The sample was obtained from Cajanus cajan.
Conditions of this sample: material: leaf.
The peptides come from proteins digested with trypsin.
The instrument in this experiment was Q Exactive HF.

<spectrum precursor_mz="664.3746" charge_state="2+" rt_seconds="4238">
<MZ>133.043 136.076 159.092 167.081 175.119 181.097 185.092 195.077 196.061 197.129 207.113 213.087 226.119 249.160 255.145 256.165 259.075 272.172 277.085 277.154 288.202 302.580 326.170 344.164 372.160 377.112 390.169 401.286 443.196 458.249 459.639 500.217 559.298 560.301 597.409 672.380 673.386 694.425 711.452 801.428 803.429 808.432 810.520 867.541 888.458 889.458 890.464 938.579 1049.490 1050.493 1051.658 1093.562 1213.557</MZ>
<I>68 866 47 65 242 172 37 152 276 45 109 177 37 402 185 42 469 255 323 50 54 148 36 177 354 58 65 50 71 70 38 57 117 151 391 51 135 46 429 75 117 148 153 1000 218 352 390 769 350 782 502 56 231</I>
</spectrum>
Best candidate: EM[+15.9949]LAGVNPVIIR
Confidence: confident, 99%
Close rivals: none
Monoisotopic mass: 1326.7330 Da | Precursor error: +1.3 ppm | Share of listed intensity explained: 45% | Bond coverage: 9 of 11 | Precursor neutral mass: 1326.735 Da | Residues the ladder does not order: E1-M2, P8-V9
Explained peaks:
y1	175.119
internal PV	197.129
b2-CH4SO	213.087
b2-H2O	259.075
b2	277.085
y2	288.202
b3-CH4SO	326.170
b3-H2O	372.160
b3	390.169
y3	401.286
b4-H2O	443.196
b5-H2O	500.217
y5	597.409
y6-NH3	694.425
y6	711.452
y7	810.520
y8	867.541
y9	938.579
y10	1051.658
Looks chimeric with: IYC[+57.0215]SELTWPR (2+, m/z 662.82): y2 272.172, b2 277.154, y3 458.249, y4 559.298, y5 672.380, y6 801.428, y7 888.458